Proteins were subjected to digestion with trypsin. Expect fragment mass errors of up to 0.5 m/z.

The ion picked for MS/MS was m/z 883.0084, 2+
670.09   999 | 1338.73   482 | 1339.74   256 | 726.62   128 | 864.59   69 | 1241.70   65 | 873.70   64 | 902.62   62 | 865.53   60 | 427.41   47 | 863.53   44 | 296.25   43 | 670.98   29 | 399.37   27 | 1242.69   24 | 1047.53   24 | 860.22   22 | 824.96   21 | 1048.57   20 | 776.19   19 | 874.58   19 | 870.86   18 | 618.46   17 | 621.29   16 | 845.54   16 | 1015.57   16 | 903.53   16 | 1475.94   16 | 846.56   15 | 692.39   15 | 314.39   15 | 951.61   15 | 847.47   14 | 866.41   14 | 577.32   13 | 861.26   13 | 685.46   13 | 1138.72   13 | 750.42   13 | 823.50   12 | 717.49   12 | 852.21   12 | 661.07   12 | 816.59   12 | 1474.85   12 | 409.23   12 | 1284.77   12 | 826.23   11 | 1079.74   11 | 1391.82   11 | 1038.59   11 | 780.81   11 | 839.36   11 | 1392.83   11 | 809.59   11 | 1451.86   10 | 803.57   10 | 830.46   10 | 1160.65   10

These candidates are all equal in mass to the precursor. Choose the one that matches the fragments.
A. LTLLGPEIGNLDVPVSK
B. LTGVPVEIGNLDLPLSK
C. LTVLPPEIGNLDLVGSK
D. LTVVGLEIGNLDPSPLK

Option C: LTVLPPEIGNLDLVGSK. Number of matched b and y ions: 2 for A, 4 for B, 17 for C and 5 for D.

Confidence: confident
Fragment ions: 670.09: y13^2+; 1338.73: y13; 1339.74: y13 iso1; 726.62: y14^2+; 1241.70: y12; 427.41: b4; 863.53: b8; 296.25: b3-18; 399.37: a4; 1242.69: y12 iso1